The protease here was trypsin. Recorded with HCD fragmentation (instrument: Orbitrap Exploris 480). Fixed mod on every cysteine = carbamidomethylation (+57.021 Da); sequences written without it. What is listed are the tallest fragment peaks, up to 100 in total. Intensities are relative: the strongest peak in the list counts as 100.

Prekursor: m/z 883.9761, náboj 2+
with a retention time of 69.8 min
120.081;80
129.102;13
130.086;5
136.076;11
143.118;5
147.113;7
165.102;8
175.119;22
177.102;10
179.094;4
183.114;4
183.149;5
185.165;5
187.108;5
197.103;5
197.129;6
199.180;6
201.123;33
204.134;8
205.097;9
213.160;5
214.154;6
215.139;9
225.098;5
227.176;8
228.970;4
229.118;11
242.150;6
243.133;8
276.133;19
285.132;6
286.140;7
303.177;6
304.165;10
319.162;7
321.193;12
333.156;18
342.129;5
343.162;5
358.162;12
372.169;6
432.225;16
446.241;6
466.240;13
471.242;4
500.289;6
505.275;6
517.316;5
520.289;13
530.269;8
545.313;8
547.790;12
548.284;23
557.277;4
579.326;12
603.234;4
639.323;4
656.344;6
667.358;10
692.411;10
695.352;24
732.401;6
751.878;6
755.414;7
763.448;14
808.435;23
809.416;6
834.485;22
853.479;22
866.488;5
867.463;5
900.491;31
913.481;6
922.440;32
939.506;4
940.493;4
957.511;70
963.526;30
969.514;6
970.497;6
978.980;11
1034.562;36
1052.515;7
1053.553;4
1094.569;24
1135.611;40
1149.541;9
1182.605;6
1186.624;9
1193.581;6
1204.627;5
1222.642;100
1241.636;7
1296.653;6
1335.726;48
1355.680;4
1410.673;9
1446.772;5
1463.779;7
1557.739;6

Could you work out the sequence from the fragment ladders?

The 2+ precursor at m/z 883.9761 corresponds to a neutral mass of 1765.938 Da.

y series, C-terminal end first, starting from the mass of water plus a proton (19.018):
y1 175.119: +156.101 = R
y2 303.177: +128.058 = Q
y3 466.240: +163.063 = Y
y4 579.326: +113.086 = L/I
y5 692.411: +113.085 = L/I
y6 763.448: +71.037 = A
y7 834.485: +71.037 = A
y8 963.526: +129.041 = E
y9 1034.562: +71.036 = A
y10 1135.611: +101.049 = T
y11 1222.642: +87.031 = S
y12 1335.726: +113.084 = L/I
y13 1463.779: +128.053 = Q
From the final y ion to the whole peptide (MH+): 303.17 = a gap consistent with F + R

Take a proton (1.007) as the start and read the b series from the N-terminus:
b(n) 304.165: +303.158 = a gap consistent with F + R
b(n) 432.225: +128.060 = Q
b(n) 545.313: +113.088 = L/I

Together the steps give [303.158]QLSTAEAALLYQR, with each open stretch written as its mass. Any L could be I.

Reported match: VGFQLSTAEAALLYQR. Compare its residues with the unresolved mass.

303.158 Da is VGF, whose residues add up to 303.158.
Total: 1765.936 Da calculated, 1765.938 Da from the precursor.

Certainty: secure
Marked peaks:
Imm-F	120.081
a2	129.102
Imm-Y	136.076
y1	175.119
int. GF-CO	177.102
int. LS-H2O	183.114
int. LL-CO	199.180
int. LS	201.123
int. GF	205.097
int. QL-CO	214.154
int. LL	227.176
int. QL	242.150
int. FQ	276.133
y2	303.177
b3	304.165
int. GFQ	333.156
int. AEAA	343.162
b4	432.225
int. GFQL	446.241
y3	466.240
a5	517.316
b5	545.313
y4	579.326
y5	692.411
y13(2+)	732.401
y6	763.448
y7	834.485
y8	963.526
y9	1034.562
y10	1135.611
y11-H2O	1204.627
y11	1222.642
y12	1335.726
b14-H2O	1446.772
y13	1463.779